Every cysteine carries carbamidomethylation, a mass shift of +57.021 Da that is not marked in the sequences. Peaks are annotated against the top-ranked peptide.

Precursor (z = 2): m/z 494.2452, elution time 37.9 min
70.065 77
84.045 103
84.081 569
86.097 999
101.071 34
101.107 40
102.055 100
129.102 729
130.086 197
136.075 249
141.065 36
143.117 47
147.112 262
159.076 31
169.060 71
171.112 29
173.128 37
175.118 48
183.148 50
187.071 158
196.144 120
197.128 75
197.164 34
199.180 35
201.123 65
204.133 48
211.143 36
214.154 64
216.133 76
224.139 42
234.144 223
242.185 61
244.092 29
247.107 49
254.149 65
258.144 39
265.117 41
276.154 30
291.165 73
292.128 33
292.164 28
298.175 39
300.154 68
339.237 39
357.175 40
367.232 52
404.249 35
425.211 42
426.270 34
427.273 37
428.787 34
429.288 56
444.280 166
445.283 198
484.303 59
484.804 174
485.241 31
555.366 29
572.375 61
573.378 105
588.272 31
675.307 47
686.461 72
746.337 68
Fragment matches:
m/z 175.118: y1 +R
m/z 425.211: y3 +YS
m/z 588.272: y4 +Y
m/z 675.307: y5 +S
m/z 746.337: y6 +A
m/z 224.139: b2-H2O
m/z 101.071: a1
m/z 214.154: a2
m/z 485.241: parent-H2O++
m/z 84.045: immonium Q-NH3
m/z 86.097: immonium L/I
m/z 136.075: immonium Y
Candidate: QLASYYSR 99%
PTMs: none; Elemental formula: C44H66N12O14; Precursor error: -6.4 ppm; Cleavages seen: 5 of 7; From protein: 26S proteasome regulatory subunit RPN1 (RPN1, P38764); Protein's organism: Saccharomyces cerevisiae; Precursor neutral mass: 986.476 Da; Order taken from the database: Q1-L2, Y6-S7

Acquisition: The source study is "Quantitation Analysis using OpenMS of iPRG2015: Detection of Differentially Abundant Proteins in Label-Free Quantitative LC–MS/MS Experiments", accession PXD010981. Origin (species): Saccharomyces cerevisiae. Benchmark study testing how statistical analysis affects the detection of differentially abundant proteins in label-free LC-MS/MS. Four samples with a constant yeast tryptic digest background were spiked with six proteins at different known amounts, and each sample was analysed in three acquisitions. This project holds the OpenMS analysis exported to mzTab. Sample conditions: strain: S288c (ATCC 204508); material: tryptic digest of whole cells with spiked-in protein digests; spike-in mixture: sample 1. Proteins were proteolysed with trypsin. Which instrument and fragmentation? Q Exactive and HCD.